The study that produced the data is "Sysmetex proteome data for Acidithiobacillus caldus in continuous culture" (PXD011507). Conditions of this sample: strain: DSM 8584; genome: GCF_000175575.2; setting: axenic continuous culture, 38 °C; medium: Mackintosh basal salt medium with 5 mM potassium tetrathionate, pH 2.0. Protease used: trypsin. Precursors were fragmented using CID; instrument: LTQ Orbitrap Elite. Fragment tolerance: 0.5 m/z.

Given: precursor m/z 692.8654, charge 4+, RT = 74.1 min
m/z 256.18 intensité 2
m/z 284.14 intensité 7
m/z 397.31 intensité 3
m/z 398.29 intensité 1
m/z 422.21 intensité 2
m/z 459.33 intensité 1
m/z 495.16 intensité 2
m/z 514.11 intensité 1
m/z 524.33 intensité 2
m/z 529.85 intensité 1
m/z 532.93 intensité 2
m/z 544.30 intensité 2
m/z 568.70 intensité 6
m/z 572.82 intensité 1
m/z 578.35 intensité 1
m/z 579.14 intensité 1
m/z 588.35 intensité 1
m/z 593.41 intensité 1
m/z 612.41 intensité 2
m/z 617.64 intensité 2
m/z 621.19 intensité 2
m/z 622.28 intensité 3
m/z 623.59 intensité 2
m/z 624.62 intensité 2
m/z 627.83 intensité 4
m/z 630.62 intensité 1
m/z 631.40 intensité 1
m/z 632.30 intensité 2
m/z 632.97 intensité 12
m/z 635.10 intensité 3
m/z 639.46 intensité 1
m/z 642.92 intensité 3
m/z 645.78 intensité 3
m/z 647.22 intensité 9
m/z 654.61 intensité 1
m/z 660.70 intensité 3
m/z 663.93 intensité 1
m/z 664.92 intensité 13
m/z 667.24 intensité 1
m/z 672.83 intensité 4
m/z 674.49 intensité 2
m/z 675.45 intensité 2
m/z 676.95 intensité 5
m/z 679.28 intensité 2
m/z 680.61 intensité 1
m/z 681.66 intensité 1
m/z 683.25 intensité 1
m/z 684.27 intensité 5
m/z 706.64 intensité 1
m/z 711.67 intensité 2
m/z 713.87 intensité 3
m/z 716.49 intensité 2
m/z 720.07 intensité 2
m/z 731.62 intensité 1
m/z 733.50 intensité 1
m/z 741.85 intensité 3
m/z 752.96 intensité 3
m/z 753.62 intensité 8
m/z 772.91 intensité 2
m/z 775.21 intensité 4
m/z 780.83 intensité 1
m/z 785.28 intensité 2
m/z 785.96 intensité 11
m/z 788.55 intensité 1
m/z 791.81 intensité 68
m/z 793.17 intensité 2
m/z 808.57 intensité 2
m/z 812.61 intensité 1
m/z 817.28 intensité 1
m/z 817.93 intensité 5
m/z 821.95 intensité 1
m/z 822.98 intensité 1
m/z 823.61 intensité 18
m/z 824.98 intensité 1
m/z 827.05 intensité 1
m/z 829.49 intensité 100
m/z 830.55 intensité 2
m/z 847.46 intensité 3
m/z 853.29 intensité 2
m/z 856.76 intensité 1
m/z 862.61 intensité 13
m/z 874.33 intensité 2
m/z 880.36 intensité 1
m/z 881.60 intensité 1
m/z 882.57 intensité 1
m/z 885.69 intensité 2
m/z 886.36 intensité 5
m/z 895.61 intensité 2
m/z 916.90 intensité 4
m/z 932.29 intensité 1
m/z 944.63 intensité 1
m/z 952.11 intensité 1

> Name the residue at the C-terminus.
Arginine, R.

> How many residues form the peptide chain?
A total of 24 residues.

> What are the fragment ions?
752.96,y13(2+)
791.81,y20(3+)
829.49,y21(3+) +L
862.61,y22(3+) +V
284.14,b3 +(ac)-AAV
397.31,b4 +L
632.97,b11(2+)
916.90,b16(2+)
398.29,b4 isotope

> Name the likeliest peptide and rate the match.
(ac)-AAVLDTQHEQELQQAQEALVHLVR
Confidence: near certain

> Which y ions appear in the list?
y13, y20, y21 and y22.

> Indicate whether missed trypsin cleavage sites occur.
None present.

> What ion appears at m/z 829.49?
The peak at m/z 829.49 is y21(3+): the last 21 residues (LDTQHEQELQQAQEALVHLVR), charge 3+.

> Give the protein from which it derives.
DUF1641 domain-containing protein (BAE27_14015, A0A1E7YJI9), residues 2 to 25.